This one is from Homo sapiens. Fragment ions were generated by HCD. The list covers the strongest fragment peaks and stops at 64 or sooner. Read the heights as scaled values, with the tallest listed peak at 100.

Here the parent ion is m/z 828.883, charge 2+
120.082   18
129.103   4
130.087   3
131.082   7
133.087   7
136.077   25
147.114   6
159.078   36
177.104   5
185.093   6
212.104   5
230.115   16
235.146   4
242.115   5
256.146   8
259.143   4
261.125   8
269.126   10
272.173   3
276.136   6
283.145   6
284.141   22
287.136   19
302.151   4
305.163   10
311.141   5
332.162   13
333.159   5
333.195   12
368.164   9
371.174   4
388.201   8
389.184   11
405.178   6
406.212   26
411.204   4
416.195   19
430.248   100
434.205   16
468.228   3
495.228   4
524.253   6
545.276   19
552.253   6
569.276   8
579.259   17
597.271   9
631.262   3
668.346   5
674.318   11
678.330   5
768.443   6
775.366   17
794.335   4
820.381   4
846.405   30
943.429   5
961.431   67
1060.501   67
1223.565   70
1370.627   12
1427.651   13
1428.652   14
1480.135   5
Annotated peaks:
immonium F 120.082
y1-H2O 129.103
y1-NH3 130.087
a2 131.082
immonium Y 136.077
y1 147.114
b2 159.078
b3-H2O 212.104
b3 230.115
int(PW-CO) 256.146
a4 259.143
b4-H2O 269.126
int(AGF) 276.136
int(FY-CO) 283.145
int(PW) 284.141
b4 287.136
int(FY) 311.141
int(GAGF) 333.159
y2 333.195
int(GFY) 368.164
a5 406.212
b5-H2O 416.195
y3 430.248
b5 434.205
y4 545.276
a6 569.276
b6-H2O 579.259
b6 597.271
y5 674.318
b7-H2O 678.330
y6 775.366
y7 846.405
y8-H2O 943.429
y8 961.431
y9 1060.501
y10 1223.565
y11 1370.627
y12 1427.651
y12 iso1 1428.652
Assignment: TGAGFYVDATEDPWK - 0.90
Elemental formula: C76H105N17O25
Explained intensity: 84%
Cleavages seen: 13 of 14
Protein's organism: Homo sapiens
Order taken from the database: T1-G2